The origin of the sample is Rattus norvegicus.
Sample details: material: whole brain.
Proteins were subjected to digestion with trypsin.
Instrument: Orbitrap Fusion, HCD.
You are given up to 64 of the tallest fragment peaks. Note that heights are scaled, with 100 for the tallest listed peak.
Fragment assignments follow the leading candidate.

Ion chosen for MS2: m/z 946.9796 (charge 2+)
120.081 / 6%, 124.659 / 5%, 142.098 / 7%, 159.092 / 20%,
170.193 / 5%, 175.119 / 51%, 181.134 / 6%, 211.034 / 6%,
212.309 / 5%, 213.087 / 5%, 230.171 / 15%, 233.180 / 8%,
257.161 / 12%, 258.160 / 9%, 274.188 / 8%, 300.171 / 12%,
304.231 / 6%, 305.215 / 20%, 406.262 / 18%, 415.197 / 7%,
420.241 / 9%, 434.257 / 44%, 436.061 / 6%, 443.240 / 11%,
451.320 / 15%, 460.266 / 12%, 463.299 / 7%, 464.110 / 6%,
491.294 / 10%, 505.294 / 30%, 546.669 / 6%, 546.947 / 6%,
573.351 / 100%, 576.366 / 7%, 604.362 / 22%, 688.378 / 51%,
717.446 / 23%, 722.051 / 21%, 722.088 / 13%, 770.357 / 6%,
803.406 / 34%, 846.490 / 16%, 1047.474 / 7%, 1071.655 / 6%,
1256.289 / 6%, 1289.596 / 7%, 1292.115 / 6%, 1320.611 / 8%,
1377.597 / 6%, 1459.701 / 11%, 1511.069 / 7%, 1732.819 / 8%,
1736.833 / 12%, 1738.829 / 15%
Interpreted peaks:
| m/z | ion |
|---|---|
| 175.119 | y1 |
| 274.188 | y2 |
| 460.266 | y3 |
| 573.351 | y4 |
| 688.378 | y5 |
| 803.406 | y6 |
| 1047.474 | y8 |
| 1289.596 | y10 |
| 1459.701 | y12 |
| 434.257 | b1 |
| 505.294 | b2 |
| 604.362 | b3 |
| 717.446 | b4 |
| 846.490 | b5 |
| 1320.611 | b9 |
| 257.161 | y2-NH3 |
| 443.240 | y3-NH3 |
| 406.262 | a1 |
| 576.366 | a3 |
| 300.171 | internal LW |
| 415.197 | internal DLW |
| 159.092 | imm W |
| 305.215 | intact tag |
Possible peptides:
1) (+304.21)-EAVLEEDDDLWVR: 99%
Precursor mass error: -2.2 ppm
Backbone bonds with an ion: 11 of 12
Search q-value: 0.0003
Protein match: Syntaxin binding protein 3 (Stxbp3, Q99PV2)
Species: Rattus norvegicus
Neutral mass: 1891.945 Da
Order not fixed by the main ion series: E6-D7